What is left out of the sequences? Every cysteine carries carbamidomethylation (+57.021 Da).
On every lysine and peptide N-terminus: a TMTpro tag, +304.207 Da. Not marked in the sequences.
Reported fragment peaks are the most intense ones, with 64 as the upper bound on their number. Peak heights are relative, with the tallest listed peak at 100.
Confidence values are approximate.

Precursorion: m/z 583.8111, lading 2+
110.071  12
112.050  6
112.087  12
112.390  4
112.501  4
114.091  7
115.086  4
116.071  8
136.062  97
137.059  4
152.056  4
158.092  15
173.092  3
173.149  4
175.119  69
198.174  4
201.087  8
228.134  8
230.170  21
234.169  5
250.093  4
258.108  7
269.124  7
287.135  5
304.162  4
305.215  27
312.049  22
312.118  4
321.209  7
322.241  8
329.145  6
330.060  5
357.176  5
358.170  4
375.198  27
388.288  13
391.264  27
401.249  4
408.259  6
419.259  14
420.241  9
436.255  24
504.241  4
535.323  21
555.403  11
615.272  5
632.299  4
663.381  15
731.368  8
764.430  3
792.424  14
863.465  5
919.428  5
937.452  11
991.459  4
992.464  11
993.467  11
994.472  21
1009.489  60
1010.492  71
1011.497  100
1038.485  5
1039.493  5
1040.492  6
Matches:
1) MVQEAER (secure)
Precursor mass error: -0.8 ppm | Cleavages seen: 6 of 6 | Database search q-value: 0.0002 | Species: Homo sapiens
Ion assignments: 112.09 = imm R-NH3; 158.09 = y1-NH3; 175.12 = y1; 287.14 = y2-NH3; 304.16 = y2; 305.22 = tag ion; 329.15 = int QEA; 357.18 = int VQE; 358.17 = y3-NH3; 375.20 = y3; 408.26 = a1; 436.26 = b1; 504.24 = y4; 535.32 = b2; 615.27 = y5-NH3; 632.30 = y5; 663.38 = b3; 731.37 = y6; 764.43 = a4; 792.42 = b4; 863.47 = b5

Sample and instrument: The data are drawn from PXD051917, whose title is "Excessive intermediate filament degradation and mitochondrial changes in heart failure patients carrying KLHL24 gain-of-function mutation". This one is from Homo sapiens. Digestion enzyme: trypsin. Instrument: Orbitrap Exploris 480; fragmentation: HCD.